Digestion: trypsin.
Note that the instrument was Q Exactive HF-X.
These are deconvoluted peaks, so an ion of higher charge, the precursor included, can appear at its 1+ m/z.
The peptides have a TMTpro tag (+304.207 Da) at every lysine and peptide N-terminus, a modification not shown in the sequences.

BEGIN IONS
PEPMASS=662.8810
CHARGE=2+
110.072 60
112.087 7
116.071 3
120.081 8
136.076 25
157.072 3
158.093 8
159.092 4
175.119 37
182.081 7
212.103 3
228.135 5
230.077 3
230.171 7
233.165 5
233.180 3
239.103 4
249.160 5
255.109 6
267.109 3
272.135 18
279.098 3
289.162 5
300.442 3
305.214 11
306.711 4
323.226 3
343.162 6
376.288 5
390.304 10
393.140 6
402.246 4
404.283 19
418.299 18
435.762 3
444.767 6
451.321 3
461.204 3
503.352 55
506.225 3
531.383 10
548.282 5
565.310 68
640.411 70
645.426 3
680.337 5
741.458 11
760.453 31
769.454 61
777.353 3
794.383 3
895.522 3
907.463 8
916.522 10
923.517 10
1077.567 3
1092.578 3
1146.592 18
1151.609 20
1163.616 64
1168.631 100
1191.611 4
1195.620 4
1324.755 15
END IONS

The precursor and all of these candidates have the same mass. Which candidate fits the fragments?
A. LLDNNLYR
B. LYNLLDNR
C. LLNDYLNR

Candidate C.

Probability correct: 0.99
Labelled peaks:
m/z 112.087: R-NH3 immonium
m/z 136.076: Y immonium
m/z 158.093: y1-NH3
m/z 175.119: y1
m/z 272.135: y2-NH3
m/z 289.162: y2
m/z 305.214: tag ion
m/z 343.162: int(LND)
m/z 390.304: a1
m/z 393.140: int(NDY)
m/z 402.246: y3
m/z 418.299: b1
m/z 506.225: int(LNDY)
m/z 531.383: b2
m/z 548.282: y4-NH3
m/z 565.310: y4
m/z 645.426: b3
m/z 680.337: y5
m/z 760.453: b4
m/z 777.353: y6-NH3
m/z 794.383: y6
m/z 895.522: a5
m/z 907.463: y7
m/z 923.517: b5
m/z 1324.755: prec